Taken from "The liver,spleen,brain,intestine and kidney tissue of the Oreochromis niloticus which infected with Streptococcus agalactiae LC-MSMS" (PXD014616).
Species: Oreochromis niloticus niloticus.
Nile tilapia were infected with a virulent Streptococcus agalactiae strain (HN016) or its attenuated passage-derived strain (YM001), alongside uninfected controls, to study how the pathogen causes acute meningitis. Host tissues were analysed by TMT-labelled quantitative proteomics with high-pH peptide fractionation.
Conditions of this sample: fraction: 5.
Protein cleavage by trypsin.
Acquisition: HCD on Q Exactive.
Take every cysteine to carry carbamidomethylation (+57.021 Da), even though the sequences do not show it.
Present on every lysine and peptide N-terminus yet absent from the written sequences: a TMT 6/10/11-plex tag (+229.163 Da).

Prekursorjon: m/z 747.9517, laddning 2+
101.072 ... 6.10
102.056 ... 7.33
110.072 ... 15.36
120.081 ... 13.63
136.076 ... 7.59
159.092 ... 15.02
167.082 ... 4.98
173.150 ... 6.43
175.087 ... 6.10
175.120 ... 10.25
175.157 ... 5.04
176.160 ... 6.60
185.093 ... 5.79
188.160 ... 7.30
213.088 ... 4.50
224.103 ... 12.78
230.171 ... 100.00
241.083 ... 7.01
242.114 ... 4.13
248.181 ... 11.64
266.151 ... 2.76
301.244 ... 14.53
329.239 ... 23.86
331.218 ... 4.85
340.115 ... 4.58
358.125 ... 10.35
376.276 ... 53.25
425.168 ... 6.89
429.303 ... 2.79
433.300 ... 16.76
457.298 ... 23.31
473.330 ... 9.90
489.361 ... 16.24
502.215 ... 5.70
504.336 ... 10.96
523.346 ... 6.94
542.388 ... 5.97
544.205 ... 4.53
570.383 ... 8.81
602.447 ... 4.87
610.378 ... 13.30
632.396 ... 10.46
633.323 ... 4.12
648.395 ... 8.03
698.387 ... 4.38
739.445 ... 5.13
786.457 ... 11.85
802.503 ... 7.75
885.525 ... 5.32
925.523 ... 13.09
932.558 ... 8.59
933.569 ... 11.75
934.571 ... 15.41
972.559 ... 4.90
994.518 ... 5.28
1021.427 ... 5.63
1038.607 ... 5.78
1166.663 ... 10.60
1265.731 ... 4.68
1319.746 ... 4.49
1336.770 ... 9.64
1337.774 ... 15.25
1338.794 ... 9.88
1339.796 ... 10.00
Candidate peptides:
* VQISEVSFK	99%
Chemical formula: C63[13C]8H117N13[15N]2O19; Theoretical neutral mass: 1493.8859 Da; Precursor mass error: +2.0 ppm; Share of listed intensity explained: 48%; Species: Oreochromis niloticus; Neutral mass: 1493.889 Da; Order not shown by the fragments: S4-E5
Peak annotations:
230.171 → intact tag
376.276 → y1
329.239 → b1
457.298 → b2
301.244 → a1
120.081 → immonium F
610.378 → y3
925.523 → y6
786.457 → b5
1166.663 → y8
570.383 → b3
102.056 → immonium E
523.346 → y2
101.072 → immonium Q
542.388 → a3
1038.607 → y7
885.525 → b6
739.445 → precursor-NH3^2+
972.559 → b7
429.303 → a2